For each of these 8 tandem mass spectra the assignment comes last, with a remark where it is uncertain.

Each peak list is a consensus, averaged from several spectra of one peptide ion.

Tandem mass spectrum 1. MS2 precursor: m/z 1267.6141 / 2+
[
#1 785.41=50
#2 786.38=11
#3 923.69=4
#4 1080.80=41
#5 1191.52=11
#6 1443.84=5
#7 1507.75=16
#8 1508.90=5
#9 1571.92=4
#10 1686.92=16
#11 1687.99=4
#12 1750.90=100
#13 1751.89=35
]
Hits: {"(+304.21)-AQEEM(+15.99)AHLLYGADPDVVQPM": 0.60}
Fragment annotation: 785.41 y7+ | 786.38 y7+ M+1 | 1080.80 b17++ | 1191.52 y11+

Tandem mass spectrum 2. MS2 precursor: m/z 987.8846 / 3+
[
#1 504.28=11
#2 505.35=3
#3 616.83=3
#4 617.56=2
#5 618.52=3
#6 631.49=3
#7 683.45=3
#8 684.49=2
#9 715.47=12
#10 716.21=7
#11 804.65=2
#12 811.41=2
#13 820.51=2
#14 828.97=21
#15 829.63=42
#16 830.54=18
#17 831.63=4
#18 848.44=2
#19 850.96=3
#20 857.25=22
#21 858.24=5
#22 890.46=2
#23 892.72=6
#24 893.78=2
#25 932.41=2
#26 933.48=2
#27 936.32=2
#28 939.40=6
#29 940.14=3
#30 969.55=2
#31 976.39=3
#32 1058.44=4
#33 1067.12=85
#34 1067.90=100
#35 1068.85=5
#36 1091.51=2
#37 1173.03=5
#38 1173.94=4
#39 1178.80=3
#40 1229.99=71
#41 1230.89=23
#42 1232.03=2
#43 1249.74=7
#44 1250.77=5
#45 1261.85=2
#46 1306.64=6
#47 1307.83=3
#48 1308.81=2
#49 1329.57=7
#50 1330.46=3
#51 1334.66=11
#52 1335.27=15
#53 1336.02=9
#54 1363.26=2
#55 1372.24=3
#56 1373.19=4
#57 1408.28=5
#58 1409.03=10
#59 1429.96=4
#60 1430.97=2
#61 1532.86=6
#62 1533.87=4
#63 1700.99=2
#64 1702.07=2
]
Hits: {"(+304.21)-TIVSVGETSAGPEPAK(+304.21)PDLPIFQ": 0.99}
Theoretical neutral mass: 2960.6320 Da
Intensity explained: 56%
Fragment annotation: 504.28 y4+ | 505.35 y4+ M+1 | 618.52 b3+ | 631.49 y8++ | 715.47 y10++ or y6-NH3+ | 829.63 y7+ | 830.54 y7+ M+1 | 850.96 b15++ | 857.25 y13++ | 892.72 y14++ | 936.32 y15++ | 1067.12 b16++ | 1091.51 b8+ | 1178.80 b9+ | 1229.99 b19++ | 1249.74 b10+ | 1250.77 b10+ M+1 | 1261.85 y8+ | 1306.64 b11+ | 1307.83 b11+ M+1 | 1334.66 b21++ | 1408.28 b22++ | 1429.96 y10+ | 1430.97 y10+ M+1 | 1532.86 b13+ | 1533.87 b13+ M+1 | 1700.99 b15+ | 1702.07 b15+ M+1

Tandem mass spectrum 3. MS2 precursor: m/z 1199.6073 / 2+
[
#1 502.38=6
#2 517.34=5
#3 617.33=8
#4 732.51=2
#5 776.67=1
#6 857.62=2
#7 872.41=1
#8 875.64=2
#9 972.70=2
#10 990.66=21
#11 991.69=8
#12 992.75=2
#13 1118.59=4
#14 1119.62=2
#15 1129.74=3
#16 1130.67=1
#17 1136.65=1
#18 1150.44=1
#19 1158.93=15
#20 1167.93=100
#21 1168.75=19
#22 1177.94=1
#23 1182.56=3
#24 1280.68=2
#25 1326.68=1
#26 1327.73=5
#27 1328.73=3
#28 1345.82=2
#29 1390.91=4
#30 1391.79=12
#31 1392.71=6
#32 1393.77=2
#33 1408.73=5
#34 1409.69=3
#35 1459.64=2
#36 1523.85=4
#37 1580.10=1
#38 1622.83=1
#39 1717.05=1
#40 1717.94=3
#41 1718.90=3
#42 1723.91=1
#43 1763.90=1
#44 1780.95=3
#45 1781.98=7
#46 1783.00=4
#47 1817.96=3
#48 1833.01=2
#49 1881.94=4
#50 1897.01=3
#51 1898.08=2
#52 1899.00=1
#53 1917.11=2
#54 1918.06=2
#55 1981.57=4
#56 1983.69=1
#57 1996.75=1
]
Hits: {"(+304.21)-LVTGTVDQSGGM(+15.99)LSDDVVER": 0.99}
Theoretical neutral mass: 2397.2000 Da
Intensity explained: 34%
Fragment annotation: 502.38 y4+ | 517.34 b2+ | 617.33 y5+ | 732.51 y6+ | 857.62 b6-H2O+ | 875.64 b6+ | 990.66 b7+ | 991.69 b7+ M+1 | 1280.68 y12+ | 1391.79 y13-NH3+ | 1392.71 y13-NH3+ M+1 | 1408.73 y13+ | 1409.69 y13+ M+1 | 1523.85 y14+ | 1780.95 y17+ | 1781.98 b15+ | 1783.00 b15+ M+1 | 1881.94 y18+ | 1897.01 b16+ | 1898.08 b16+ M+1

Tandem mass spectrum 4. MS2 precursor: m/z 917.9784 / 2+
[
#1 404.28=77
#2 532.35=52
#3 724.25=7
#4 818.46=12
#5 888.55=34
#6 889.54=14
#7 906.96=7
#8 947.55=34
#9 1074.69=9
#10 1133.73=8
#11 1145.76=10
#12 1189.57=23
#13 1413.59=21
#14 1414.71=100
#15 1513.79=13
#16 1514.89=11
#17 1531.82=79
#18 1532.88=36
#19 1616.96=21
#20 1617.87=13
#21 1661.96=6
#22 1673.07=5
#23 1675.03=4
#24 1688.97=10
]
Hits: {"(+304.21)-VQGGGNAANALTC(+57.02)AAR": 0.90}
Theoretical neutral mass: 1833.9422 Da
Intensity explained: 42%
Fragment annotation: 404.28 b1+ | 532.35 b2+ | 888.55 b7+ | 889.54 b7+ M+1 | 947.55 y9+ | 1189.57 y12+ | 1413.59 y15-H2O+

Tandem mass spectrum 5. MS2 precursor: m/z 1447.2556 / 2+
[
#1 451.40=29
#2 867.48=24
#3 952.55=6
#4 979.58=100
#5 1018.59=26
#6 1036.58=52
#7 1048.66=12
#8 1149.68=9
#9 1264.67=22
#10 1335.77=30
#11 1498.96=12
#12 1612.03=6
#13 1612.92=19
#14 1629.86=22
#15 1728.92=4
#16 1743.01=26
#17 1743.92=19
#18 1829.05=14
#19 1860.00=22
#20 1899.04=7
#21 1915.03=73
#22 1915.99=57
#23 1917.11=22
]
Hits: {"(+304.21)-VNYANISTNNYALDEVEEVK(+304.21)": 0.90}
Theoretical neutral mass: 2892.4966 Da
Intensity explained: 84%
Fragment annotation: 451.40 y1+ | 979.58 b6+ | 1018.59 y6-H2O+ | 1036.58 y6+ | 1048.66 b7-H2O+ | 1149.68 b8-H2O+ | 1264.67 b9-NH3+ or y8+ | 1335.77 y9+ | 1498.96 y10+ | 1612.03 b12-H2O+ | 1612.92 y11+ | 1629.86 b12+ | 1743.01 b13+ | 1743.92 b13+ M+1 | 1915.03 y14+ | 1915.99 y14+ M+1

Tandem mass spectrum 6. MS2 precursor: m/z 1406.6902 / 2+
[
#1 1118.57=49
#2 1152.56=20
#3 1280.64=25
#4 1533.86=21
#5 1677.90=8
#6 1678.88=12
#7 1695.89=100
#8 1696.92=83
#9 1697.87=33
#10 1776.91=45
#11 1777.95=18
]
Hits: {"(+304.21)-SGVFGSYDYGPLLDSLEGNTGFGR": 0.60}
Fragment annotation: 1152.56 y11+ | 1280.64 b9+ | 1677.90 y16-H2O+ | 1678.88 y16-NH3+ | 1695.89 y16+ | 1696.92 y16+ M+1

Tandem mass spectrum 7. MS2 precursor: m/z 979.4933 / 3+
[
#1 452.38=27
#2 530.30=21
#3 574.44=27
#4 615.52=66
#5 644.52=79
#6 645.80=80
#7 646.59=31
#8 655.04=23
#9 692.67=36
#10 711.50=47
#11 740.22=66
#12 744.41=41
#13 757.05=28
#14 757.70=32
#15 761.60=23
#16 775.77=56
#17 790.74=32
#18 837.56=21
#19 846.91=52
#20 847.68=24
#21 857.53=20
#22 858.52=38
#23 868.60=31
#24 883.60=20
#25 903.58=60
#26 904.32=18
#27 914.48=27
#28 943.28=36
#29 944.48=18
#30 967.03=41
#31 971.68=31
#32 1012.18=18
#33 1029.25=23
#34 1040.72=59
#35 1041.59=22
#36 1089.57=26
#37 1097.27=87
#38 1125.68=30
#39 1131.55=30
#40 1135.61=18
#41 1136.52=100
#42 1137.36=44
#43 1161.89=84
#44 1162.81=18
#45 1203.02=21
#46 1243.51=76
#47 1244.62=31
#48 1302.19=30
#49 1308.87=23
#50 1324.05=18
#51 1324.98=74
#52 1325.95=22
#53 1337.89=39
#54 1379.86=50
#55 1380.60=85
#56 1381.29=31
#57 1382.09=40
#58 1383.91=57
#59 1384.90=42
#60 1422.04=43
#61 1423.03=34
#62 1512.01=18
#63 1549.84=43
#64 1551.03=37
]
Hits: {"(+304.21)-LSYTVQEPEDLLLC(+57.02)GGLEYYNR": 0.90}
Theoretical neutral mass: 2935.4580 Da
Intensity explained: 34%
Fragment annotation: 452.38 y3+ | 615.52 y4+ | 744.41 y5+ | 790.74 b11++ | 846.91 b12++ | 857.53 y6+ | 868.60 b5+ | 903.58 b13++ | 914.48 y7+ | 1012.18 b15++ | 1040.72 b16++ | 1097.27 b17++ | 1125.68 b7+ | 1131.55 y9+ | 1161.89 b18++ | 1243.51 b19++ | 1324.98 b20++ | 1382.09 b21++

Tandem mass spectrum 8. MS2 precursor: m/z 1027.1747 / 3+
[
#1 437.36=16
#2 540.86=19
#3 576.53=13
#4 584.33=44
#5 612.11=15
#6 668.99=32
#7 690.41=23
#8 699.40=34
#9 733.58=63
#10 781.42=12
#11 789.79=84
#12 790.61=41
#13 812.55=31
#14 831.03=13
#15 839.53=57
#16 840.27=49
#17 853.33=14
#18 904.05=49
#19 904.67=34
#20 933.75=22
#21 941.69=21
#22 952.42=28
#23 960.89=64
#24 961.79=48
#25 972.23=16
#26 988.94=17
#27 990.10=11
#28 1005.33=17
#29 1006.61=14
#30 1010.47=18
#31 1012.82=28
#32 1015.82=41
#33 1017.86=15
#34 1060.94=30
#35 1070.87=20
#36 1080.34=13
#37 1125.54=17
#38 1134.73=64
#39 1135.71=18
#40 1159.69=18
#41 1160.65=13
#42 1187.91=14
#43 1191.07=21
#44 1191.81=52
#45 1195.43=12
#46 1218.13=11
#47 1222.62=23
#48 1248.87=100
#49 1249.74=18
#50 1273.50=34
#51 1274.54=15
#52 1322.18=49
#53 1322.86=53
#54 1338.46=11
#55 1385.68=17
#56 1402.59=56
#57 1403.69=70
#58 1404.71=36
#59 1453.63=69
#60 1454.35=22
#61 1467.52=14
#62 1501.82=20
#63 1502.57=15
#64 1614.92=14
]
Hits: {"(+304.21)-RNDYVQAANELVENMSELDFYVR": 0.99}
Theoretical neutral mass: 3078.5024 Da
Intensity explained: 61%
Fragment annotation: 437.36 y3+ | 540.86 b6++ | 576.53 b7++ | 584.33 y4+ | 612.11 b8++ | 668.99 b9++ | 690.41 b3+ | 699.40 y5+ | 733.58 b10++ | 789.79 b11++ | 812.55 y6+ | 839.53 b12++ | 853.33 b4+ | 904.05 b13++ | 941.69 y7+ | 960.89 b14++ | 1010.47 y8-H2O+ | 1125.54 b17-H2O++ | 1134.73 b17++ | 1159.69 y9+ | 1160.65 y9+ M+1 | 1191.07 b18++ | 1195.43 y20++ | 1222.62 b8+ | 1248.87 b19++ | 1273.50 y10+ | 1274.54 y10+ M+1 | 1322.18 b20++ | 1402.59 y11+ | 1403.69 b21++ | 1453.63 b22++ | 1501.82 y12+ | 1614.92 y13+

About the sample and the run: Source species: Arabidopsis thaliana. Ions fragmented via CID. Fragment masses are of low resolution, good to about 0.5 m/z.